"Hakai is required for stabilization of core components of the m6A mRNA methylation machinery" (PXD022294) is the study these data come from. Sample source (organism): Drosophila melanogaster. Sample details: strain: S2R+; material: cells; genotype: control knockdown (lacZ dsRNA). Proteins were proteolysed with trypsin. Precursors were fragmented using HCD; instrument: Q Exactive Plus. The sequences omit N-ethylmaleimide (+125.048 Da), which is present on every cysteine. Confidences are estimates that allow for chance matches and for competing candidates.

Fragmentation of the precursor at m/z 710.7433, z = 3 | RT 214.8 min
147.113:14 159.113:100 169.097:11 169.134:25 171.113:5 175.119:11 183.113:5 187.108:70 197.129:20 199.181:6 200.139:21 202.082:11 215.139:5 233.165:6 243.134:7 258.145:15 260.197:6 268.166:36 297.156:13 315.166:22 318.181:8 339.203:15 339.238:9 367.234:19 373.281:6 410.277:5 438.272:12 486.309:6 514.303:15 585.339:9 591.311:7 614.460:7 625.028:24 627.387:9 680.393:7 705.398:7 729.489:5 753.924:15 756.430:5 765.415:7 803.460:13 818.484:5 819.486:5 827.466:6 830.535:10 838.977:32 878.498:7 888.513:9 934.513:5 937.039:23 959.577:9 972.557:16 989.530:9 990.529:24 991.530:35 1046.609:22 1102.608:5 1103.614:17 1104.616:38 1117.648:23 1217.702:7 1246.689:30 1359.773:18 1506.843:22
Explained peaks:
147.113,y1
260.197,y2
373.281,y3
614.460,y5
729.489,y6
830.535,y7
959.577,y8
1046.609,y9
1117.648,y10
1246.689,y11
1359.773,y12
680.393,y12^2
1506.843,y13
753.924,y13^2
803.460,y14^2
838.977,y15^2
888.513,y16^2
937.039,y17^2
625.028,y17^3
972.557,y18^2
187.108,b2
258.145,b3
169.097,b2-H2O
159.113,a2
169.134,PV-CO internal
171.113,VA internal
197.129,PV internal
215.139,IE-CO internal
243.134,IE internal
268.166,VAP internal
318.181,AVF internal
339.203,APVA internal
367.234,VAPV internal
514.303,PVAVF internal
627.387,PVAVFI internal
Leading candidate: SVAPVAVFIEASETDLKLIK, probability 99%
Mods: none | Theoretical neutral mass: 2129.1984 Da | Error: +4.5 ppm | Backbone bonds with an ion: 17 of 19 | Source protein: Eukaryotic translation initiation factor 4G1, isoform B (eIF4G1, A8DZ29) | Position in protein: 1544-1563 | Taxon: Drosophila melanogaster | Observed mass: 2129.208 Da | Residues whose order the peaks leave open: S1-V2, L16-K17